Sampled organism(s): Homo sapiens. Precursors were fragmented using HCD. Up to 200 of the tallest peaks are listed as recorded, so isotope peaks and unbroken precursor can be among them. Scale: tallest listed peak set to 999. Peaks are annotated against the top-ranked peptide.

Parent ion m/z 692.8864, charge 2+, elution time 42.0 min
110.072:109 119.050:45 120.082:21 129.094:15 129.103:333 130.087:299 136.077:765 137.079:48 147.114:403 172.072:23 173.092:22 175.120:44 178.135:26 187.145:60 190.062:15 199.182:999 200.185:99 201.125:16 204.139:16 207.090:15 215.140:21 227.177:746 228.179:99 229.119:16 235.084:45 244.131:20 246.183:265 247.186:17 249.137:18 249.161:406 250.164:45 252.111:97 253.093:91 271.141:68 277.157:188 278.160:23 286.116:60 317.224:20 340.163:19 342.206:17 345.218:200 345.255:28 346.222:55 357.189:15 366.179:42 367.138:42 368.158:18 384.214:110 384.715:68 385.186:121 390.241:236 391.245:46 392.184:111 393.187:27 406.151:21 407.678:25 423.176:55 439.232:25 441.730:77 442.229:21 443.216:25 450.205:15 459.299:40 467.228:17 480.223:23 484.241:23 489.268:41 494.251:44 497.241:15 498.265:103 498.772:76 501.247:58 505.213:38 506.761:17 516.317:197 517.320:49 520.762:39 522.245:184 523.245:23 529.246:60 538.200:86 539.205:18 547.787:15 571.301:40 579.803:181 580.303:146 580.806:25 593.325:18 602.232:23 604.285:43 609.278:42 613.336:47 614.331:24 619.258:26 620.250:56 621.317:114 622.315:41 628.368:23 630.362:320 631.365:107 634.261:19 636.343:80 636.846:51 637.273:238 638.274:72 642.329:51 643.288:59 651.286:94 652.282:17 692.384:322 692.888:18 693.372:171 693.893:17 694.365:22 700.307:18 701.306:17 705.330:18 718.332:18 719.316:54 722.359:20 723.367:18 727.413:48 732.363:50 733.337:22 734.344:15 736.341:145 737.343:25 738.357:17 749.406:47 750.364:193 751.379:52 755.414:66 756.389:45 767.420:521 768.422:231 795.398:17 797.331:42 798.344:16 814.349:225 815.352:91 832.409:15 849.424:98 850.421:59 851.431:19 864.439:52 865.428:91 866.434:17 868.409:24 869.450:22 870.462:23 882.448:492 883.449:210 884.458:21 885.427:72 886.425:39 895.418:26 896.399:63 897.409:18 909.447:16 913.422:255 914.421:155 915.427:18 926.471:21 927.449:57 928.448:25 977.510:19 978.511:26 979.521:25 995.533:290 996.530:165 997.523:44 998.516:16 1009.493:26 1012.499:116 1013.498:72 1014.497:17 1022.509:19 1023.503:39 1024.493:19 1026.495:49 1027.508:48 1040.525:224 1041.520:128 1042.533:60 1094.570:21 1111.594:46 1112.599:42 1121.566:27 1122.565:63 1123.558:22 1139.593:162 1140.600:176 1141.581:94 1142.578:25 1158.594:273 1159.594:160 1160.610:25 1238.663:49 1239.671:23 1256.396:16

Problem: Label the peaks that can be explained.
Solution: 147.114 (y1 +K); 246.183 (y2 +V); 345.255 (y3 +V); 459.299 (y4 +N); 516.317 (y5 +G); 630.362 (y6 +N); 767.420 (y7 +H); 384.214 (y7++); 882.448 (y8 +D); 441.730 (y8++); 995.533 (y9 +L); 498.265 (y9++); 1158.594 (y10 +Y); 579.803 (y10++); 636.343 (y11++ +L); 227.177 (b2 +LL); 390.241 (b3 +Y); 755.414 (b6 +LDH); 869.450 (b7 +N); 926.471 (b8 +G); 1040.525 (b9 +N); 520.762 (b9++); 1139.593 (b10 +V); 1238.663 (b11 +V); 129.103 (y1-H2O); 130.087 (y1-NH3); 613.336 (y6-NH3); 864.439 (y8-H2O); 865.428 (y8-NH3); 978.511 (y9-NH3); 489.268 (y9-H2O++); 1141.581 (y10-NH3); 909.447 (b8-NH3); 1022.509 (b9-H2O); 1023.503 (b9-NH3); 1122.565 (b10-NH3); 199.182 (a2); 1111.594 (a10); 692.888 (parent++); 172.072 (int(NG)); 201.125 (int(LD-CO)); 229.119 (int(LD)); 249.161 (int(LY-CO)); 252.111 (int(HN)); 253.093 (int(DH)); 271.141 (int(GNV)); 277.157 (int(LY)); 286.116 (int(NGN)); 366.179 (int(LDH)); 367.138 (int(DHN)); 385.186 (int(NGNV)); 392.184 (int(YLD)); 423.176 (int(HNGN)); 480.223 (int(LDHN)); 529.246 (int(YLDH)); 110.072 (H immonium); 136.077 (Y immonium); 137.079 (Y immonium 13C); 200.185 (a2 13C); 228.179 (b2 13C); 247.186 (y2 13C); 250.164 (int(LY-CO) 13C); 278.160 (int(LY) 13C); 384.715 (y7++ 13C); 391.245 (b3 13C); 393.187 (int(YLD) 13C); 442.229 (y8++ 13C); 517.320 (y5 13C); 580.303 (y10++ 13C); 580.806 (y10++ 13C2); 631.365 (y6 13C); 636.846 (y11++ 13C); 768.422 (y7 13C); 866.434 (y8-NH3 13C); 883.449 (y8 13C); 884.458 (y8 13C2); 979.521 (y9-NH3 13C); 996.530 (y9 13C); 1041.520 (b9 13C); 1112.599 (a10 13C); 1140.600 (b10 13C); 1142.578 (y10-NH3 13C); 1159.594 (y10 13C); 1239.671 (b11 13C)

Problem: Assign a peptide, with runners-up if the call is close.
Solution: LLYLDHNGNVVK
P(correct): 0.99

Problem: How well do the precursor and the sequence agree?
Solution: The theoretical m/z is 692.8828, which gives an error of +5.2 ppm.

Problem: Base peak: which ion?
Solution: The ion at m/z 199.182 is a2, corresponding to the first 2 residues (LL), charge 1+, minus CO.